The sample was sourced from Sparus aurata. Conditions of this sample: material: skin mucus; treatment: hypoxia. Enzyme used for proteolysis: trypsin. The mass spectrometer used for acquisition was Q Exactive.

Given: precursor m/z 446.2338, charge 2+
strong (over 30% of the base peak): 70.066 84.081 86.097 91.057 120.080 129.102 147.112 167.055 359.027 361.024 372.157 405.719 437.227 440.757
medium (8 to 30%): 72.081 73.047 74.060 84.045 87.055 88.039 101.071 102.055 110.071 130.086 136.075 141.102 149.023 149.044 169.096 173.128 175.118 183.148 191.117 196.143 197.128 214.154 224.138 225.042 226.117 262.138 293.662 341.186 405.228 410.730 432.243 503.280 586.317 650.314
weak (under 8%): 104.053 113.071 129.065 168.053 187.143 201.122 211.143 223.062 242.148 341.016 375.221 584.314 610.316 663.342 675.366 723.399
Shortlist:
* QLM[+15.9949]AGLDK | secure
Modifications: oxidation on M3
Monoisotopic mass: 890.4532 Da
Mass error: -0.1 ppm
Explained intensity: 37%
Cleavages seen: 6 of 7
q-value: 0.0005
Protein's organism: Sparus aurata
Identified fragments: 84.045 = Q-NH3 immonium | 84.081 = K-NH3 immonium | 86.097 = L/I immonium | 88.039 = D immonium | 101.071 = a1 | 104.053 = M immonium | 129.102 = y1-H2O | 130.086 = y1-NH3 | 147.112 = y1 | 214.154 = a2 | 224.138 = b2-H2O | 242.148 = b2 | 262.138 = y2 | 372.157 = b3-NH3 | 375.221 = y3 | 432.243 = y4 | 437.227 = precursor-H2O^2 | 503.280 = y5 | 586.317 = y6-CH4SO | 650.314 = y6